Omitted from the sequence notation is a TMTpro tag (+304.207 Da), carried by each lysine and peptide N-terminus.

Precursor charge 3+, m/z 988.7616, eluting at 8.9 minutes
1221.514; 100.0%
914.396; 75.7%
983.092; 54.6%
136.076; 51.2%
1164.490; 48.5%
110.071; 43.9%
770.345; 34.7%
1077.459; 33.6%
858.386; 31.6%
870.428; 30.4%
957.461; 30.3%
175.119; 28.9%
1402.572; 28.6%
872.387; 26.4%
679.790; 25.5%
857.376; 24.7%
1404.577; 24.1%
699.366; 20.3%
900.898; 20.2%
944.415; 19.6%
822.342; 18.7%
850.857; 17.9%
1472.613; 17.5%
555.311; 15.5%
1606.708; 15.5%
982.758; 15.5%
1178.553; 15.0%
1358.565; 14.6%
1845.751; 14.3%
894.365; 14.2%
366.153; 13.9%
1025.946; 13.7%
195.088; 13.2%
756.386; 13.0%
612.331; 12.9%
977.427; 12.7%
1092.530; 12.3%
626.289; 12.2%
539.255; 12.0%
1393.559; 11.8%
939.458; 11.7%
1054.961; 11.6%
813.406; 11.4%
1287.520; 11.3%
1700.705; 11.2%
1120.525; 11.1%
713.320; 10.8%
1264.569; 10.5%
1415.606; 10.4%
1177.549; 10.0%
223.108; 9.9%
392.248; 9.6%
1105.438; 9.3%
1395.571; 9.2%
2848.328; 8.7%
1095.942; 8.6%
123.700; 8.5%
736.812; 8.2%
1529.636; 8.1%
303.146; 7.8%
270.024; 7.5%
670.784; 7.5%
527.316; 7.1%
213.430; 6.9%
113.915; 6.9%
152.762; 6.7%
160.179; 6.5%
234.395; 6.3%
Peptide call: SYGSGGGSYGSGGGGGGHGSYGSGSSSGGYR [0.99]
Mods: only the fixed ones | Molecular formula: C115[13C]7H175N37[15N]2O48 | Precursor error: +0.1 ppm | Intensity explained: 80% | Source protein: Keratin, type II cytoskeletal 1 (KRT1, P04264) | Specificity: one end was not made by the enzyme
Fragment annotation: 1221.514: y13; 914.396: y10; 983.092: parent-17(3+); 136.076: immonium Y; 1164.490: y12; 110.071: immonium H; 770.345: y8; 1077.459: y11; 870.428: b7; 957.461: b8; 175.119: y1; 872.387: b18(2+); 679.790: y14(2+); 857.376: y9; 699.366: b4; 900.898: b19(2+); 944.415: b20(2+); 822.342: y19(2+); 850.857: y20(2+); 1472.613: y16; 555.311: b2; 1606.708: b17; 982.758: parent-18(3+); 1358.565: y14; 894.365: y21(2+); 1025.946: b21(2+); 195.088: internal GH; 756.386: b5; 612.331: b3; 1092.530: a9; 626.289: y6; 539.255: y5; 939.458: b8-18; 813.406: b6; 1700.705: y20; 1120.525: b9; 713.320: y7; 1264.569: b11; 1415.606: y15; 1177.549: b10; 392.248: b1; 1395.571: b30(2+); 1095.942: y26-18(2+); 736.812: y16(2+); 1529.636: y17; 670.784: y14-18(2+); 527.316: a2

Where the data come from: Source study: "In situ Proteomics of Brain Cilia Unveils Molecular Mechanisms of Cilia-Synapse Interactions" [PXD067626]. The sample analysed here came from Mus musculus. Experimental condition: extract: streptavidin-enriched biotinylated proteins; fraction: fraction 4. The sample was digested using trypsin. The fragmentation method was HCD.